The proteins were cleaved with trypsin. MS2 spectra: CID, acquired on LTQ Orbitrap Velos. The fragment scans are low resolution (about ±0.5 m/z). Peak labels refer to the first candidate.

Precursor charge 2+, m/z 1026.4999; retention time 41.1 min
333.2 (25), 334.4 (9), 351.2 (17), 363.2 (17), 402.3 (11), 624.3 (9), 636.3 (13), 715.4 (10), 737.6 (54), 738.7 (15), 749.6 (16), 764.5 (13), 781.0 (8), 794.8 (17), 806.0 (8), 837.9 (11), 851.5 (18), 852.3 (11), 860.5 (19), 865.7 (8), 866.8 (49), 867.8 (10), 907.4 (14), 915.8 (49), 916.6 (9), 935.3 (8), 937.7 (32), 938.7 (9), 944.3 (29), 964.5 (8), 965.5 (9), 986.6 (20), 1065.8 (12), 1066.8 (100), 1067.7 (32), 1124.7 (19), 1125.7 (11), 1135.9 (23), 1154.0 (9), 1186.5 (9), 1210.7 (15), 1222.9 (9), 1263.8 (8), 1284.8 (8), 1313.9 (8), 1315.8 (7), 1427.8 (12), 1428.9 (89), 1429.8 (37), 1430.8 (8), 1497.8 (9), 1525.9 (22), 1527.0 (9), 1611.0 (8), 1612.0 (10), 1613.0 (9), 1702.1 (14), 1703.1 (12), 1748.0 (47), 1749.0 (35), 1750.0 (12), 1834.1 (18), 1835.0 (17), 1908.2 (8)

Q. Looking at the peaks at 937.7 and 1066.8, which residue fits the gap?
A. Here the gap is 129.1, a match for glutamate (E) with its residue mass of 129.0.

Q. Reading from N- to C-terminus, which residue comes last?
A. Phenylalanine, i.e. F.

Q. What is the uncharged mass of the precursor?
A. 2050.985 Da, where the mass equals 2 times (m/z − 1.00728).

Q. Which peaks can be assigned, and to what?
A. 351.2 y3 +QGF, 624.3 y5 +C[Carbamidomethyl]L, 986.6 y8 +SC[Carbamidomethyl]D, 1186.5 y10 +AE, 1315.8 y11 +E, 737.6 b1 +[iTRAQ8plex]-K[iTRAQ8plex], 866.8 b2 +E, 937.7 b3 +A, 1066.8 b4 +E, 1313.9 b6 +SC[Carbamidomethyl], 1428.9 b7 +D, 1702.1 b9 +C[Carbamidomethyl]L, 915.8 b10^2 +Q, 944.3 b11^2 +G, 333.2 y3-H2O, 1135.9 b5-H2O, 935.3 b11-H2O^2, 738.7 b1 isotope, 867.8 b2 isotope, 938.7 b3 isotope, 1067.7 b4 isotope, 1429.8 b7 isotope, 1703.1 b9 isotope

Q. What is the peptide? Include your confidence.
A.
#1 [iTRAQ8plex]-K[iTRAQ8plex]EAESC[Carbamidomethyl]DC[Carbamidomethyl]LQGF 0.99

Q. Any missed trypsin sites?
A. 1 altogether: after K1.